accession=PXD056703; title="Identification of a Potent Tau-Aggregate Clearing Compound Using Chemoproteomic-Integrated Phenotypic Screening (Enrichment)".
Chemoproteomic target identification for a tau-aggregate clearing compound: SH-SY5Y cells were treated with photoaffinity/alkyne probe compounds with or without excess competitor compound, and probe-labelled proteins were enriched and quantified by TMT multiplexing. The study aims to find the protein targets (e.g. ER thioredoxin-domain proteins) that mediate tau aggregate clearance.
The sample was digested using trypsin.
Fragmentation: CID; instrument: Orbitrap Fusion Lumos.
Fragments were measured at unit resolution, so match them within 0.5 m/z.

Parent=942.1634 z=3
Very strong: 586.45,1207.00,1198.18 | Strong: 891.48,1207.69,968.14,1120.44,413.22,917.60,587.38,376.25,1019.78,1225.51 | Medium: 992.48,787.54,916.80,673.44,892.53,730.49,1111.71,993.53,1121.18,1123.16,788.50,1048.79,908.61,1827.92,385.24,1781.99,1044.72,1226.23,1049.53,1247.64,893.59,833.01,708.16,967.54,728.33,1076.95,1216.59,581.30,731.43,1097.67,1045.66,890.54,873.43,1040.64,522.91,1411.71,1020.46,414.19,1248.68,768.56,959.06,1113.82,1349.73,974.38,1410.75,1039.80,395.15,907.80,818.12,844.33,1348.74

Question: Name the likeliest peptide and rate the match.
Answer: AGGAGVPAFYTPTGYGTLVQEGGSPIK(+229.16) (prob. 0.99)

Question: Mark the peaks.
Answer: 586.45 y3; 1207.00 y21^2+; 891.48 b10; 1120.44 b24^2+; 413.22 b6; 587.38 y3 13C; 376.25 y1; 1019.78 b21^2+; 1225.51 b26^2+; 992.48 b11; 787.54 y6; 916.80 y16^2+; 673.44 y4; 892.53 b10 13C; 730.49 y5; 993.53 b11 13C; 788.50 y6 13C; 385.24 a6; 1044.72 y8; 1049.53 y18^2+; 1247.64 b14; 708.16 y12^2+; 967.54 y17^2+; 728.33 b9; 581.30 b8; 731.43 y5 13C; 1045.66 y8 13C; 873.43 b10-H2O; 522.91 y8^2+; 414.19 b6 13C; 1248.68 b14 13C; 1113.82 y19-H2O^2+; 1410.75 b15; 395.15 b6-H2O; 818.12 y14^2+; 1348.74 y25^2+

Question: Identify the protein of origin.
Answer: Succinyl-CoA:3-ketoacid coenzyme A transferase 1, mitochondrial (OXCT1, P55809), residues 147 to 173.

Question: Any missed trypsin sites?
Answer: Zero.

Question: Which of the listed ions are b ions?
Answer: b6, b8, b9, b10, b11, b14, b15, b21, b24 and b26.